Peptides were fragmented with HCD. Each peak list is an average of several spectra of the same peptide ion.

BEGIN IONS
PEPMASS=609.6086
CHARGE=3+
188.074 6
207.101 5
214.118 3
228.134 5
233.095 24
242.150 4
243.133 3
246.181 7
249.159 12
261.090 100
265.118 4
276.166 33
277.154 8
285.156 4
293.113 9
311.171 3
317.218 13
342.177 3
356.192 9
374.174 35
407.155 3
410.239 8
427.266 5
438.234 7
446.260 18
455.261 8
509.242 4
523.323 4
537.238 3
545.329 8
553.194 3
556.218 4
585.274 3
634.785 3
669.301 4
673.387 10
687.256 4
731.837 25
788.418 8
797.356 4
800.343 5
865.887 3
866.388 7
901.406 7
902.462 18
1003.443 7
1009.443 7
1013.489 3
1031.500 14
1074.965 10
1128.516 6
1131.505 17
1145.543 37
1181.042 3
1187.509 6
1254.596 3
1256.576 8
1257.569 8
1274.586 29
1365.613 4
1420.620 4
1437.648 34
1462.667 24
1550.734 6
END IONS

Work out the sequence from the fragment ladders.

Precursor m/z 609.6086, charge 3+, neutral mass 1825.804 Da.

y series read C-terminus first; origin at water plus a proton (19.018):
y2 246.181: +227.163 = a mass that would fit K + V
y3 317.218: +71.037 = A
y4 446.260: +129.042 = E
y5 545.329: +99.069 = V
y6 673.387: +128.058 = Q
y7 788.418: +115.031 = D
y8 902.462: +114.044 = N
y9 1031.500: +129.038 = E
y10 1145.543: +114.043 = N
y11 1274.586: +129.043 = E
y12 1437.648: +163.062 = Y
y13 1550.734: +113.086 = L/I
Last y -> MH+ (whole peptide): 276.08 = a mass that would fit E + M(+15.99)

So far the sequence reads (276.08 Da)LYENENDQVEA(227.163 Da), with masses in place of the unread parts. Any L could be I.

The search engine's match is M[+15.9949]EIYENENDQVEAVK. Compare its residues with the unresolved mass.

M[+15.9949]E accounts for the 276.08 gap (calc. 276.078).
VK accounts for the 227.163 gap (calc. 227.163).
Total: 1825.804 Da calculated, 1825.804 Da from the precursor.

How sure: firm, 99%
Matched peaks: 246.181 = y2+ | 317.218 = y3+ | 407.155 = int(YEN) | 446.260 = y4+ | 545.329 = y5+ | 673.387 = y6+ | 788.418 = y7+ | 902.462 = y8+ | 1013.489 = y9-H2O+ | 1031.500 = y9+ | 1128.516 = y10-NH3+ | 1145.543 = y10+ | 1256.576 = y11-H2O+ | 1257.569 = y11-NH3+ | 1274.586 = y11+ | 1420.620 = y12-NH3+ | 1437.648 = y12+ | 1550.734 = y13+